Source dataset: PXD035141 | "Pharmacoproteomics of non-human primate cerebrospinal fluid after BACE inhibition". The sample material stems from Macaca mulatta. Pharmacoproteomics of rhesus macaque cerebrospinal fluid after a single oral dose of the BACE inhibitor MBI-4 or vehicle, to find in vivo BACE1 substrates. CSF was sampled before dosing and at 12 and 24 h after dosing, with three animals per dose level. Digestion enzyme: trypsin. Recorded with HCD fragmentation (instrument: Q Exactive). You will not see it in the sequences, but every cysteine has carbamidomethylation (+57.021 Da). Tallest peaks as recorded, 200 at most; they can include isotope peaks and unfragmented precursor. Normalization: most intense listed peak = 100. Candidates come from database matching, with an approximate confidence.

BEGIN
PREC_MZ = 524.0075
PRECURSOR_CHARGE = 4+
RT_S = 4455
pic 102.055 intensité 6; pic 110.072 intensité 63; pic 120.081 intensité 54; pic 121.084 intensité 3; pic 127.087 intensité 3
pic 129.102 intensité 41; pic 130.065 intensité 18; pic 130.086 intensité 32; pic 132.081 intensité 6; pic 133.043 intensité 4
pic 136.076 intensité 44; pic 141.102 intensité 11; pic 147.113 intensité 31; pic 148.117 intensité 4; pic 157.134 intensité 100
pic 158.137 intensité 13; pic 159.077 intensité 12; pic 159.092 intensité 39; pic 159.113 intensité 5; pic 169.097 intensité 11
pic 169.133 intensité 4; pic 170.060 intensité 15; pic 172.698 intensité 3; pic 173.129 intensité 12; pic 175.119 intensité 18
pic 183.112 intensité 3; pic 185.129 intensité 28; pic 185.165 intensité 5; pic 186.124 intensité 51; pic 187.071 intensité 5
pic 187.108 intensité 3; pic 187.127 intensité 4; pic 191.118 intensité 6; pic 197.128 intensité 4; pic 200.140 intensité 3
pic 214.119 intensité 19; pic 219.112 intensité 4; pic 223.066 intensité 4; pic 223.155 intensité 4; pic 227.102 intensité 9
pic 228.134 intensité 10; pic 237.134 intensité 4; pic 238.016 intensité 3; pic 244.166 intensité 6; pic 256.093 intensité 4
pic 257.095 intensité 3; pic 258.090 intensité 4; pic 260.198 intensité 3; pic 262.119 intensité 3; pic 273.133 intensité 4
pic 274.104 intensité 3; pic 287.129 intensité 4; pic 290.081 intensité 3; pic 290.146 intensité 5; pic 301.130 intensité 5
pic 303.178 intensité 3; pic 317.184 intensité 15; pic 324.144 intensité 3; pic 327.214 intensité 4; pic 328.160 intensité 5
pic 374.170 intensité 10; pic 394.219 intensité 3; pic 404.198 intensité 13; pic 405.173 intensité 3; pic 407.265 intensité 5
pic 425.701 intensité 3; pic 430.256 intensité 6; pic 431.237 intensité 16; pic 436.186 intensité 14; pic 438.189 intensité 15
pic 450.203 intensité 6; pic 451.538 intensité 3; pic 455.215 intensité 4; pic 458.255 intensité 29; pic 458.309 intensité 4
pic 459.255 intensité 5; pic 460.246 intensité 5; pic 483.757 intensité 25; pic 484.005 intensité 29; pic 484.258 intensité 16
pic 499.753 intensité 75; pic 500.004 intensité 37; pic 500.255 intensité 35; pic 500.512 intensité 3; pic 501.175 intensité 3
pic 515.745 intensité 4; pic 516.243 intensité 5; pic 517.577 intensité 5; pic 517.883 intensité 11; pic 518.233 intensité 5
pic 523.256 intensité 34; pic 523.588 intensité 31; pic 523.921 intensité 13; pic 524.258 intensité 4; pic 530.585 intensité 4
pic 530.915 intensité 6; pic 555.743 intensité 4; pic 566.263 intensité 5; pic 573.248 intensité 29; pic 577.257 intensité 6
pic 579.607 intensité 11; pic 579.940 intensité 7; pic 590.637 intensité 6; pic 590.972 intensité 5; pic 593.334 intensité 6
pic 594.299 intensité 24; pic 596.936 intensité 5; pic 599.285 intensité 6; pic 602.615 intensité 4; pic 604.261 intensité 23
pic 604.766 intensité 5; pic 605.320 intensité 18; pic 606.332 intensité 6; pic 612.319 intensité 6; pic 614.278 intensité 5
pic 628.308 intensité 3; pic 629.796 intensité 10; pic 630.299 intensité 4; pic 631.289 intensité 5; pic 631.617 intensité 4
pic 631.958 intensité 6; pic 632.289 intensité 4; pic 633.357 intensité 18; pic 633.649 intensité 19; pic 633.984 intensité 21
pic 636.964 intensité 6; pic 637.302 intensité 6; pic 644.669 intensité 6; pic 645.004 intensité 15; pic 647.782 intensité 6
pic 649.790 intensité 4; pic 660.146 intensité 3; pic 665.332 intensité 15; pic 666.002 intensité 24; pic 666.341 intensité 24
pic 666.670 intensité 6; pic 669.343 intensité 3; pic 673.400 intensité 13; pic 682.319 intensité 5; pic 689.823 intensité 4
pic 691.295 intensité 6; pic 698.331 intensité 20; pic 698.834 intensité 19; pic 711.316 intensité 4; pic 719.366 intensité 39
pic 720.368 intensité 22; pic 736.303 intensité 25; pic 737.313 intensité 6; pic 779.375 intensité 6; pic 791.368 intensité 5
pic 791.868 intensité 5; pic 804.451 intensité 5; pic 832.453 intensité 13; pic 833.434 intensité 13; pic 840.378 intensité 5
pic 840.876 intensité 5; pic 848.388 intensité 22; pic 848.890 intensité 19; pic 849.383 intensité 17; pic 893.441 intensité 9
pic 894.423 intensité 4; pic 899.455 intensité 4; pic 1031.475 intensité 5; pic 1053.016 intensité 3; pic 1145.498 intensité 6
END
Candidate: ALNVNWHIDHNNAYQQR
Confidence: confident
Modifications: none
Molecular formula: C91H133N31O27
Precursor error: +1.0 ppm
Cleavages seen: 13 of 16
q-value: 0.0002
Organism: Macaca mulatta
Neutral mass: 2092.001 Da
Fragment matches:
  110.072 Imm-H
  136.076 Imm-Y
  157.134 a2
  158.137 a2 iso1
  159.092 Imm-W
  175.119 y1
  185.129 b2
  303.178 y2
  328.160 int NVN
  431.237 y3
  438.189 int NWH
  515.745 y8^2+
  516.243 y8^2+ iso1
  573.248 y9^2+
  594.299 y4
  629.796 y10^2+
  630.299 y10^2+ iso1
  636.964 y15^3+
  637.302 y15^3+ iso1
  665.332 y5
  689.823 y11-NH3^2+
  698.331 y11^2+
  698.834 y11^2+ iso1
  779.375 y6
  791.368 y12^2+
  791.868 y12^2+ iso1
  848.388 y13^2+
  848.890 y13^2+ iso1
  1145.498 y9